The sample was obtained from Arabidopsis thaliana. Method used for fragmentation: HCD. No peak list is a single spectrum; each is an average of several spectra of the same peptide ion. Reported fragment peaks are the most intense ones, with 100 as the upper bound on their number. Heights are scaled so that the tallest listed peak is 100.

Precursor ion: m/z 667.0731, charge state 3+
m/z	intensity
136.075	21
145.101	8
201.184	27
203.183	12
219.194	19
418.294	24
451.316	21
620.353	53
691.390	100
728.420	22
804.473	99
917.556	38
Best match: (+304.21)-LSDAILLGAIGGYK(+304.21) (99%)
PTMs: an iTRAQ 8-plex tag on the N-terminus and an iTRAQ 8-plex tag on K14
Formula: C78[13C]14H155N21[15N]2O25
Calculated monoisotopic mass: 1998.1975 Da
Bond coverage: 7 of 13
Fragment matches:
immonium Y: 136.08
b1: 418.29
y1: 451.32
b3: 620.35
b4: 691.39
y4: 728.42
b5: 804.47
b6: 917.56